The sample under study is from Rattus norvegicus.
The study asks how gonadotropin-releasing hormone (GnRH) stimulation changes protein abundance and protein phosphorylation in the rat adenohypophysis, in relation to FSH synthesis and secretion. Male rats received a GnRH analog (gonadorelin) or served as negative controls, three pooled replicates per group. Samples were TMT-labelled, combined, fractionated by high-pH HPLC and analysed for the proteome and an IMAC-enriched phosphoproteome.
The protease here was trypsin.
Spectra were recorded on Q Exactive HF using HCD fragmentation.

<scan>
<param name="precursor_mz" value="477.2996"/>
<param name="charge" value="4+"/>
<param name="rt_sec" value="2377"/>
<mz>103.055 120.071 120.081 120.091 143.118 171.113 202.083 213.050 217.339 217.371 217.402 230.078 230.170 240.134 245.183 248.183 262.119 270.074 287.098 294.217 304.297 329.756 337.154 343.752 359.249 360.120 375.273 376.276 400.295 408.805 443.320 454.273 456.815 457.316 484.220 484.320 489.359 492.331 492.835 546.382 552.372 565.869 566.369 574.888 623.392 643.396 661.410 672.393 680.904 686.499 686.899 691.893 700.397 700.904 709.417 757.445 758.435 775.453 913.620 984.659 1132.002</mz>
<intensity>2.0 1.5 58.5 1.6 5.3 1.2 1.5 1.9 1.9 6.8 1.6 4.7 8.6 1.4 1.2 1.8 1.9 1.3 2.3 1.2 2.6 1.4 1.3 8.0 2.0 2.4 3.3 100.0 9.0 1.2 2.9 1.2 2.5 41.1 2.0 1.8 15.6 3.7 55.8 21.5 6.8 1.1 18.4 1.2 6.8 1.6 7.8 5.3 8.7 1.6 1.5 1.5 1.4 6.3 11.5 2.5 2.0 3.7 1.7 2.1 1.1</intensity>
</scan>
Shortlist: {"[+229.1629]-K[+229.1629]VINAFNDGLK[+229.1629]": "99%"}
Chemical formula: C79[13C]12H151N18[15N]3O22 | Calculated mass: 1905.1656 Da | Precursor mass error: +1.9 ppm | Share of listed intensity explained: 87%
Annotation:
ion	m/z
y_1	376.276
y_2	489.359
y_2(2+)	245.183
y_3	546.382
y_4	661.410
y_5	775.453
b_1(2+)	294.217
b_2	686.499
b_2(2+)	343.752
b_3(2+)	400.295
b_4	913.620
b_4(2+)	457.316
b_5	984.659
b_5(2+)	492.835
b_6(2+)	566.369
b_7(2+)	623.392
b_8(2+)	680.904
b_9(2+)	709.417
y_1-NH3	359.249
y_4-H2O	643.396
y_5-H2O	757.445
b_5-NH3(2+)	484.320
b_8-NH3(2+)	672.393
b_9-NH3(2+)	700.904
internal GL-CO	143.118
internal GL	171.113
internal ND-CO	202.083
internal ND	230.078
internal FN	262.119
internal NDG	287.098
immonium F	120.081
intact tag	230.170